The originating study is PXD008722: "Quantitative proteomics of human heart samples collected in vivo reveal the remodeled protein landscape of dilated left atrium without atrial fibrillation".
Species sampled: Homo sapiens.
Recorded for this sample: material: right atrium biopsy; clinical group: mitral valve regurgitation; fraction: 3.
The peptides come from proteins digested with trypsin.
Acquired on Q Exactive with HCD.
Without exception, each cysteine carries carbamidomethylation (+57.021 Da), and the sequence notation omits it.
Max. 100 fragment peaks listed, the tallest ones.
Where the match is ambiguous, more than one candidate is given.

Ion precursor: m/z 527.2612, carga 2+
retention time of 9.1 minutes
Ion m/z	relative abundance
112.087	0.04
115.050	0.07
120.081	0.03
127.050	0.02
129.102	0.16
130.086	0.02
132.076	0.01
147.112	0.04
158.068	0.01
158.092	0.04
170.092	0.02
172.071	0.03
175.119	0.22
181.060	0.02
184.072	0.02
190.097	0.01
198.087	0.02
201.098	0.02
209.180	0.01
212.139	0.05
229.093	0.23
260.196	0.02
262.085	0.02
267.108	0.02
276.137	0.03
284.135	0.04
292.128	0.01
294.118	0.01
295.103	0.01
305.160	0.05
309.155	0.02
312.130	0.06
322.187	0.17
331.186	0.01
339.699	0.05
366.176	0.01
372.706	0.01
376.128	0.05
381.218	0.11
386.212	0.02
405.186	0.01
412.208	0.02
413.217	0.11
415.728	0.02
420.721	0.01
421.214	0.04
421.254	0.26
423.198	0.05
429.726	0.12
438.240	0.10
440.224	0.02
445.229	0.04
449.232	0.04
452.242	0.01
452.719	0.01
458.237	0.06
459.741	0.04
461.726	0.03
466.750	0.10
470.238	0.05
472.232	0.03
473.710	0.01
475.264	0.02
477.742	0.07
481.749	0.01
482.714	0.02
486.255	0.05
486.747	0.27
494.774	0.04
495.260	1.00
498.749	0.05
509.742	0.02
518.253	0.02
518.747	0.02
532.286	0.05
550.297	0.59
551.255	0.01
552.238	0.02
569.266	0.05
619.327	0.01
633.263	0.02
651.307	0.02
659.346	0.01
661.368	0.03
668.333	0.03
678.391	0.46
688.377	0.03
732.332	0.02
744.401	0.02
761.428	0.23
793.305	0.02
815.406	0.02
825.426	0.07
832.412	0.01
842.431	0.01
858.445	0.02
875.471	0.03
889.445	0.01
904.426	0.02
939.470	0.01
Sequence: GGNM(+15.99)KEVFR
Chance of being right: 0.99
PTMs: oxidation on M4
Chemical formula: C44H72N14O14S
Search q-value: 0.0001
Residues whose order the peaks leave open: none
Peaks accounted for: 112.087 is Imm-R-NH3; 115.050 is b2+; 120.081 is Imm-F; 158.092 is y1-NH3+; 172.071 is internal-GN; 175.119 is y1+; 201.098 is a3+; 229.093 is b3+; 262.085 is internal-NM(+15.99); 276.137 is internal-M(+15.99)K; 305.160 is y2-NH3+; 312.130 is b4-CH4SO+; 322.187 is y2+; 331.186 is y5-NH3++; 339.699 is y5++; 376.128 is b4+; 381.218 is y6-CH4SO++; 413.217 is y6++; 421.254 is y3+; 438.240 is y7-CH4SO++; 440.224 is b5-CH4SO+; 461.726 is y7-NH3++; 466.750 is y8-CH4SO++; 470.238 is y7++; 495.260 is prec-CH4SO++; 498.749 is y8++; 518.253 is prec-H2O++; 518.747 is prec-NH3++; 532.286 is y4-H2O+; 550.297 is y4+; 569.266 is b6-CH4SO+; 633.263 is b6+; 661.368 is y5-NH3+; 668.333 is b7-CH4SO+; 678.391 is y5+; 732.332 is b7+; 761.428 is y6-CH4SO+; 815.406 is b8-CH4SO+; 825.426 is y6+; 875.471 is y7-CH4SO+; 939.470 is y7+